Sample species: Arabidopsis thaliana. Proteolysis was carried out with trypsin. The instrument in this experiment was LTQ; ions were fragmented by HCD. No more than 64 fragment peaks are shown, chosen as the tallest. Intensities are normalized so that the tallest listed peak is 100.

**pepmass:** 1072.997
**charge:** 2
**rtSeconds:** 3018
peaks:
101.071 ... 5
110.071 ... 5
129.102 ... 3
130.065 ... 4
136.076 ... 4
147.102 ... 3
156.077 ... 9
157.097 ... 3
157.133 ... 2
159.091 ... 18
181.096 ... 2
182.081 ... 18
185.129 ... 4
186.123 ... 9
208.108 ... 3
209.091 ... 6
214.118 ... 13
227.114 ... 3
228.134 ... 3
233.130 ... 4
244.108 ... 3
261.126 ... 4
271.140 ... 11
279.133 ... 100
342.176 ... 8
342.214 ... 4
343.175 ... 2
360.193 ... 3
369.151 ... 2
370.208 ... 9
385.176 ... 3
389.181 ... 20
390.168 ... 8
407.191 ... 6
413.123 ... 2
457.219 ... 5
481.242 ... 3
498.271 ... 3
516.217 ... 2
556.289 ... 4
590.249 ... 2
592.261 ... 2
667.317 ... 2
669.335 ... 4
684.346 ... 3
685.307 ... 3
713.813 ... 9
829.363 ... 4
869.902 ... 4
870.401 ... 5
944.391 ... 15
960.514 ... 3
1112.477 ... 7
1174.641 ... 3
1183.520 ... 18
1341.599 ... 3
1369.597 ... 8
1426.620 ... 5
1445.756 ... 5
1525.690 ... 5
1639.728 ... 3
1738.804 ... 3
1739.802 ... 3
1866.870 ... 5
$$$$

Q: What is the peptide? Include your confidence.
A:
* ALEAFHC[Carbamidomethyl]DPAAWGVNVQPY, probability 99%

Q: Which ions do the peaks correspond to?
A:
279.13 y2
389.18 y3-H2O
159.09 immonium W
182.08 y1
1183.52 b11
944.39 b8
214.12 VN internal
271.14 GVN internal
370.21 GVNV internal
186.12 VN-CO internal
713.81 b13 2+
342.18 NVQ internal
1369.60 b12
390.17 y3-NH3
1112.48 b10
407.19 y3
110.07 immonium H
870.40 b16 2+ M+1
1525.69 b14
101.07 immonium Q
457.22 WGVN internal
1426.62 b13
1866.87 b17
136.08 immonium Y
869.90 b16 2+
669.34 b6
185.13 b2
829.36 b7
1739.80 b16 M+1
129.10 GV-CO internal
1341.60 a12
244.11 WG internal
157.10 GV internal
228.13 VQ internal
1738.80 b16
1639.73 b15
685.31 b12 2+
413.12 HC[Carbamidomethyl]D internal
343.18 WGV internal
592.26 b11 2+
157.13 a2

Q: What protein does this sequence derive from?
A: Serine hydroxymethyltransferase 4 (SHM4, O23254), residues 86 to 104 (not unique: other genes encoding it, 2).

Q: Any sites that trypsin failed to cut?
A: None present.

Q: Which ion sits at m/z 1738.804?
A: Assignment for m/z 1738.804: b16, i.e. the first 16 residues (ALEAFHCDPAAWGVNV), charge 1+.